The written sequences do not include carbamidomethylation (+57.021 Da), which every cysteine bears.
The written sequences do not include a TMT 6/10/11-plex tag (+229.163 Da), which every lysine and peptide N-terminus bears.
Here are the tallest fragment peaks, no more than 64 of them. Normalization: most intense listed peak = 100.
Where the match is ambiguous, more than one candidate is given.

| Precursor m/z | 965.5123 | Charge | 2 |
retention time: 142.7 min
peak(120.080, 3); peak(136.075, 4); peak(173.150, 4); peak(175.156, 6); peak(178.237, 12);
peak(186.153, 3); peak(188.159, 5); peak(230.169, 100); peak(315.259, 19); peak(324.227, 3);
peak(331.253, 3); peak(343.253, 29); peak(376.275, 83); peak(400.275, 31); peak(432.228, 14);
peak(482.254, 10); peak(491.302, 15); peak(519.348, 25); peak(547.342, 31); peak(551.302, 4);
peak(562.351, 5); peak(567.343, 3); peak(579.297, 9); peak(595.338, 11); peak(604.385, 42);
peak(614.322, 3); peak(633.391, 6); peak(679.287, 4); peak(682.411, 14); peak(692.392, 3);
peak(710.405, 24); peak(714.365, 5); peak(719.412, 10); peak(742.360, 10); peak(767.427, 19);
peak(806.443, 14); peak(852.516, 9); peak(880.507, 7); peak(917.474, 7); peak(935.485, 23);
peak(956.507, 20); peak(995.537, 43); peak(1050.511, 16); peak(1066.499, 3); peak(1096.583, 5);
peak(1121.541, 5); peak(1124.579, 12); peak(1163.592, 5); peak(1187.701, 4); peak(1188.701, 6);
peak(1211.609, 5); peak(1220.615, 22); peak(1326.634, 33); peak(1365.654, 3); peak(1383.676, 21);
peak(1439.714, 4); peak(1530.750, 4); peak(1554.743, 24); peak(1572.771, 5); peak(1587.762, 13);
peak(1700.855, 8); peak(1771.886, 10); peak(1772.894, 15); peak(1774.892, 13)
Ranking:
- LGFYGLDESDLDK, firm, 99%
Modified residues: only the fixed ones
Calculated mass: 1929.0137 Da
Share of listed intensity explained: 79%
Bonds covered: 12 of 12
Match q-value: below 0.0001
Protein match: 2-oxoglutarate dehydrogenase complex component E1 (OGDH, A0ABI7XT75)
Species: Felis catus
Measured neutral mass: 1929.010 Da
Peak assignments: y1 at 376.28, y2 at 491.30, y3 at 604.39, y4 at 719.41, y5 at 806.44, y6 at 935.49, y7 at 1050.51, y8 at 1163.59, y9 at 1220.62, y10 at 1383.68, y11 at 1530.75, y12 at 1587.76, b1 at 343.25, b2 at 400.28, b3 at 547.34, b4 at 710.41, b5 at 767.43, b6 at 880.51, b7 at 995.54, b8 at 1124.58, b9 at 1211.61, b10 at 1326.63, b11 at 1439.71, b12 at 1554.74, y6-18 at 917.47, b4-18 at 692.39, a1 at 315.26, a3 at 519.35, a4 at 682.41, a6 at 852.52, a8 at 1096.58, prec-18^2 at 956.51, imm. F at 120.08, imm. Y at 136.08, whole tag at 230.17

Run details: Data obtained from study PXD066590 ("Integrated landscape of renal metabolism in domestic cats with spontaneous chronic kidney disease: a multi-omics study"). Species: Felis catus. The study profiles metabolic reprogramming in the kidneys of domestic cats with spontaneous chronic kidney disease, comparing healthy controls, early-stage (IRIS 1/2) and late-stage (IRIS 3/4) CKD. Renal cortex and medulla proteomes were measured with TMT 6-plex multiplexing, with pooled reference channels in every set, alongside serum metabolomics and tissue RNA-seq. Sample conditions: material: kidney cortex. The protease used was trypsin. Acquisition was done on Orbitrap Fusion Lumos.